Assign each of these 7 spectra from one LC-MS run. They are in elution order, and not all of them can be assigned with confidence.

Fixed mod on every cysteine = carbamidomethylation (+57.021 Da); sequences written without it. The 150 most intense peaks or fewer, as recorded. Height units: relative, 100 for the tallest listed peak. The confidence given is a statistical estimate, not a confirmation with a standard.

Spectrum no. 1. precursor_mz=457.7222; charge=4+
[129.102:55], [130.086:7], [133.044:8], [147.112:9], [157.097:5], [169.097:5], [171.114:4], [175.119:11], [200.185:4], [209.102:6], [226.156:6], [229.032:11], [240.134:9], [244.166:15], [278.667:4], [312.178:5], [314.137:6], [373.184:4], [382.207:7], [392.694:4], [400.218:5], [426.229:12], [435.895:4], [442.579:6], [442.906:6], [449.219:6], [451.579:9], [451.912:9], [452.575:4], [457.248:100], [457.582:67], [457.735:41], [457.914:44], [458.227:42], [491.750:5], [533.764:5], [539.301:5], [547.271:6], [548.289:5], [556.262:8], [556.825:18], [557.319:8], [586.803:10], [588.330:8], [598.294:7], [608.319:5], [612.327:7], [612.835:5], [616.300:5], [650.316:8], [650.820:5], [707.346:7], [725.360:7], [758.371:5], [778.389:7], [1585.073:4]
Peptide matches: {"KSPSESTEEKAN(deam)GTHPK": 0.95}
Modifications: deamidation on N12
Monoisotopic mass: 1826.8646 Da
Mass error: -2.7 ppm
Backbone bonds with an ion: 10 of 16
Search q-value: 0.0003
Residues whose order the peaks leave open: K1-P3, E9-K10, A11-N12, G13-H15
Fragment annotation:
147.112: y1
244.166: y2
539.301: y5
725.360: y7
491.750: y9^2
556.262: y10^2
650.316: y12^2
157.097: b3^2
400.218: b4
616.300: b6
129.102: y1-H2O
130.086: y1-NH3
226.156: y2-H2O
707.346: y7-H2O
547.271: y10-H2O^2
382.207: b4-H2O
598.294: b6-H2O
314.137: internal-PSE
458.227: internal-EEKA
650.820: y12^2+i

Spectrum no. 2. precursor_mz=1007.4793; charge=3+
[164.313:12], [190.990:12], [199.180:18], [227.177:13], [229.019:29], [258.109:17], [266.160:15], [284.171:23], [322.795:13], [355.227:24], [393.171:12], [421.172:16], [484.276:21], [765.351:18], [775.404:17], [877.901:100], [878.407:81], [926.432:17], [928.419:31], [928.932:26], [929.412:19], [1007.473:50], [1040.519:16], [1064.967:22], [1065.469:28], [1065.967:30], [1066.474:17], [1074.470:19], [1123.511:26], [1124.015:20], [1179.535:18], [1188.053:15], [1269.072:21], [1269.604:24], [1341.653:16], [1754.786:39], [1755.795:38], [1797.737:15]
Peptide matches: {"ILQEYQVQYTPQGDSDN(deam)GKENQTVHK": 0.65, "ILQEYQVQYTPQGDSDNGKEN(deam)QTVHK": 0.15, "another sequence or form": 0.20}
The peaks do not settle the modification site.
Fragment annotation, taking the likeliest candidate:
284.171: y2
765.351: y14^2
1754.786: y16
877.901: y16^2
928.419: y17^2
1123.511: y20^2
227.177: b2
355.227: b3
484.276: b4
775.404: b6
1269.072: b22^2
266.160: y2-H2O
1064.967: y19-H2O^2
199.180: a2
1007.473: prec^3
258.109: internal-QE
421.172: internal-QEY
878.407: y16^2+i
1065.469: y19-H2O^2+i
1065.967: y19-H2O^2+2i
1066.474: y19-H2O^2+3i
1124.015: y20^2+i
1755.795: y16+i

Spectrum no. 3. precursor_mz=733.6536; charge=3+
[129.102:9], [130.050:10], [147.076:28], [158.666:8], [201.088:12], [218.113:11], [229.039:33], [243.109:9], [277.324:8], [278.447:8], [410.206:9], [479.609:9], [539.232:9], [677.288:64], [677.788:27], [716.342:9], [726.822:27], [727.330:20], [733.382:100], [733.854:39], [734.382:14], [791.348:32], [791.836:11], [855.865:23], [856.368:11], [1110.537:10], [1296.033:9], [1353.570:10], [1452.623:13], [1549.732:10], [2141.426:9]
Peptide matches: {"RPSPHDEEEFEVEEAAEAQ": 0.90}
Modifications: none
Monoisotopic mass: 2197.9400 Da
Mass error: -0.5 ppm
Backbone bonds with an ion: 7 of 18
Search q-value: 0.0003
Residues whose order the peaks leave open: R1-E9, F10-E11, A15-E17
Fragment annotation:
147.076: y1
218.113: y2
539.232: b9^2
1353.570: b11
677.288: b11^2
1452.623: b12
726.822: b12^2
791.348: b13^2
855.865: b14^2
130.050: y1-NH3
201.088: y2-NH3
677.788: b11^2+i
727.330: b12^2+i
856.368: b14^2+i

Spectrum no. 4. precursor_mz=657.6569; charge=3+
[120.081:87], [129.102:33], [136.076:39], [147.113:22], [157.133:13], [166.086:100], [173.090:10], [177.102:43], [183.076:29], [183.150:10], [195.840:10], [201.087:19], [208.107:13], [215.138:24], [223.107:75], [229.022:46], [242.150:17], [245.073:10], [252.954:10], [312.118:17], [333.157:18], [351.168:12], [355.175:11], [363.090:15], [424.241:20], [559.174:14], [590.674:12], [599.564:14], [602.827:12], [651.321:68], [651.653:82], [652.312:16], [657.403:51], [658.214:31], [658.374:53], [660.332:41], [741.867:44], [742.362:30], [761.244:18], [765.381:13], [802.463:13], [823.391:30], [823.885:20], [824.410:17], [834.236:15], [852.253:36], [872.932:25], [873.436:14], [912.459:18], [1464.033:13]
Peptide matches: {"QPVYYDELDAASSSLRR as its M+1 isotope": 0.90}
Modifications: none
Monoisotopic mass: 1968.9541 Da
Backbone bonds with an ion: 6 of 16
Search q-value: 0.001
Residues whose order the peaks leave open: Q1-P2, E7-D9, A10-R17
Fragment annotation:
424.241: y8^2
602.827: y11^2
660.332: y12^2
741.867: y13^2
823.391: y14^2
872.932: y15^2
651.321: b5
912.459: y16-H2O^2
208.107: b2-H2O
136.076: Imm-Y
873.436: y15^2+i

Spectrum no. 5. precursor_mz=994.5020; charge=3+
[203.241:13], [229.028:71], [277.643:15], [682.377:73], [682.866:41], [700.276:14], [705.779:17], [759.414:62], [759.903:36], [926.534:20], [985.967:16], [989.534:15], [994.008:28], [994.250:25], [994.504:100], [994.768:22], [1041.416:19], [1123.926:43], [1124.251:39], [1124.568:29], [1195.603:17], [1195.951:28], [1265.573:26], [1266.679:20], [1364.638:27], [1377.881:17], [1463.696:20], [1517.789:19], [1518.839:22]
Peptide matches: {"AACYAHLYVTDVVPGPPDGAPQVVAVTGR as its M+1 isotope": 0.60, "another sequence or form": 0.40}
Fragment annotation:
926.534: y9
1266.679: y13
682.377: y14^2
1517.789: y16
759.414: y16^2
1265.573: b11
1364.638: b12
1463.696: b13

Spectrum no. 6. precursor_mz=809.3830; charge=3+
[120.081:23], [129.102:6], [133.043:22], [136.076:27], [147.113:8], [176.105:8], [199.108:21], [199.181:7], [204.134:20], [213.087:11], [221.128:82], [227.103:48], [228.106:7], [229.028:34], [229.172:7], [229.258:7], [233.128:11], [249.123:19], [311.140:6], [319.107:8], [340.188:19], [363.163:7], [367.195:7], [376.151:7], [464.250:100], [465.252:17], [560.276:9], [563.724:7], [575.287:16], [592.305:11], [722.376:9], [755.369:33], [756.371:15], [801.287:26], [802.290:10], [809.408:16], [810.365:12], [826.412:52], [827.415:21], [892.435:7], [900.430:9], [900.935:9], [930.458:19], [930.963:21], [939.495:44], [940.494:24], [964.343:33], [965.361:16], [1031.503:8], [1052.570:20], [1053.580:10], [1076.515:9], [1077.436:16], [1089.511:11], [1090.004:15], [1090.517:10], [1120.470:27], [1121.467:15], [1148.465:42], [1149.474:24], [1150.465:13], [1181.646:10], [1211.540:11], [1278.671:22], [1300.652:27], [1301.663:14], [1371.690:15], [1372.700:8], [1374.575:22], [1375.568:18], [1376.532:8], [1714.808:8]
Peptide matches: {"TFCGTPDYIAPEIIAYQPYGK, carrying a sodium ion in place of a proton (+21.982 Da) at an undetermined site": 0.90}
Fragment annotation:
147.113: y1
204.134: y2
367.195: y3
464.250: y4
592.305: y5
755.369: y6
826.412: y7
939.495: y8
1052.570: y9
1278.671: y11
930.458: y16^2
1089.511: y19^2
249.123: b2
801.287: b7
964.343: b8
1077.436: b9
1148.465: b10
1374.575: b12
129.102: y1-H2O
575.287: y5-NH3
221.128: a2
1120.470: a10
199.108: internal-TP
227.103: internal-PE
319.107: internal-CGT
340.188: internal-PEI
363.163: internal-AYQ
120.081: Imm-F
133.043: Imm-C(cam)
136.076: Imm-Y
228.106: internal-PE+i
465.252: y4+i
756.371: y6+i
802.290: b7+i
827.415: y7+i
930.963: y16^2+i
940.494: y8+i
1053.580: y9+i
1090.004: y19^2+i
1121.467: a10+i
1149.474: b10+i
1375.568: b12+i

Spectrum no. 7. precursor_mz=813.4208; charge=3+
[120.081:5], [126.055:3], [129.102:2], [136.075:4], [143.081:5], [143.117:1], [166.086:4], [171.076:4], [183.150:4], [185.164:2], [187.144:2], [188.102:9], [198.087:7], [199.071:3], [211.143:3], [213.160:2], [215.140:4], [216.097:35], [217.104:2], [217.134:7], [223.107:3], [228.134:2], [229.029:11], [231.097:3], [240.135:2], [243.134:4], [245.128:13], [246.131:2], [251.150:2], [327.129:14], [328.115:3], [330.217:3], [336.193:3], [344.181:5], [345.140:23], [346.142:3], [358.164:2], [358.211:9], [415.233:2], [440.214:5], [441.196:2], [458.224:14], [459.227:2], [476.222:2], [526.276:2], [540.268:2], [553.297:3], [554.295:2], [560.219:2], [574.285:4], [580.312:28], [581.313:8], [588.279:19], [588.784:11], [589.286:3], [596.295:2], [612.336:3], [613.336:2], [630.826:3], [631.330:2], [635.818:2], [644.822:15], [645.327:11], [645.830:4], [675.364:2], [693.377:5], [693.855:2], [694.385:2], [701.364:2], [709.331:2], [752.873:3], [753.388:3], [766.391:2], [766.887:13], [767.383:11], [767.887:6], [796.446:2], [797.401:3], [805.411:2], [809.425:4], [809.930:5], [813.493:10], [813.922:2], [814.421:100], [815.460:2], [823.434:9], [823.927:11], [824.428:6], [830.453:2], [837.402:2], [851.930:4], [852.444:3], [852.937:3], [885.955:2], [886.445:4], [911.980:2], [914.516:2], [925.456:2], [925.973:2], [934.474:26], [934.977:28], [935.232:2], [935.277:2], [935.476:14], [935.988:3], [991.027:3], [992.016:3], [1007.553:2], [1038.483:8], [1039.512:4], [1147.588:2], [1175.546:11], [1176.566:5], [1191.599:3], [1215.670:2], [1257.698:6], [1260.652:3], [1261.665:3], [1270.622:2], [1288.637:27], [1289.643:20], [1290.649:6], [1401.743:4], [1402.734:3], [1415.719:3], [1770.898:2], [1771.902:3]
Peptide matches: {"NTEILPPGSHTGFSGLHLPFIGF": 0.99}
Modifications: none
Monoisotopic mass: 2437.2430 Da
Mass error: -1.0 ppm
Backbone bonds with an ion: 11 of 22
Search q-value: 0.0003
Residues whose order the peaks leave open: N1-T2, P7-T11, G12-L16, H17-L18, P19-F20
Fragment annotation:
166.086: y1
223.107: y2
336.193: y3
580.312: y5
830.453: y7
1770.898: y17
885.955: y17^2
934.474: y18^2
991.027: y19^2
216.097: b2
345.140: b3
458.224: b4
1147.588: b11
574.285: b11^2
198.087: b2-H2O
199.071: b2-NH3
327.129: b3-H2O
328.115: b3-NH3
440.214: b4-H2O
441.196: b4-NH3
553.297: b5-H2O
805.411: b8-NH3
188.102: a2
344.181: internal-TEI
358.211: internal-LPF
415.233: internal-PFIG
476.222: internal-PPGSH
120.081: Imm-F
346.142: b3+i
459.227: b4+i
581.313: y5+i
934.977: y18^2+i
935.476: y18^2+2i
1771.902: y17+i

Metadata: Taxon: Homo sapiens. Sample conditions: material: frontal cortex; clinical group: Alzheimer's disease. Enzyme used for proteolysis: trypsin. MS2 spectra: HCD, acquired on Orbitrap Eclipse.